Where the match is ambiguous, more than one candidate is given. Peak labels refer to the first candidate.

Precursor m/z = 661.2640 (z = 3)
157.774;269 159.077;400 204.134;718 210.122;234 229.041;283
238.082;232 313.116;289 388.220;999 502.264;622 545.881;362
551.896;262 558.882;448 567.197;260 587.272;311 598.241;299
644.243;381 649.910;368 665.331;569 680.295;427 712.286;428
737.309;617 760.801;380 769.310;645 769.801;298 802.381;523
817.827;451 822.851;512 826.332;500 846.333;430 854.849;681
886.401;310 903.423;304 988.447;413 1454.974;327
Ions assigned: 204.134 -> y_2 +GK | 388.220 -> y_4 +PS | 502.264 -> y_5 +N | 665.331 -> y_6 +Y | 802.381 -> y_7 +H | 988.447 -> y_9 +GE | 587.272 -> y_11^2 +NA | 712.286 -> y_13^2 +CM(ox) | 769.310 -> y_14^2 +N | 826.332 -> y_15^2 +N | 854.849 -> y_16^2 +G | 680.295 -> y_13-CH4SO^2 | 737.309 -> y_14-CH4SO^2 | 760.801 -> y_14-NH3^2 | 817.827 -> y_15-NH3^2 | 846.333 -> y_16-NH3^2 | 313.116 -> b_4-H2O | 159.077 -> int(TG)
Shortlist:
1) GDTGNNCM(ox)NAGEHYNPSGK - 99%
Modifications: oxidation on M8 | Share of listed intensity explained: 65% | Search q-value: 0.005 | Organism: Ramazzottius varieornatus | Neutral mass: 1980.770 Da

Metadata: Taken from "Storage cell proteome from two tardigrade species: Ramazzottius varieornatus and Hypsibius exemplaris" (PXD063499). The study's record names Ramazzottius varieornatus and Hypsibius exemplaris. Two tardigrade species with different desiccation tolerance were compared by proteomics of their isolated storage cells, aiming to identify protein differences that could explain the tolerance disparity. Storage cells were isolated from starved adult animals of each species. The sample: material: storage cells; treatment: starved 48 h. Digested with trypsin. MS2 spectra: HCD, acquired on Orbitrap Exploris 480.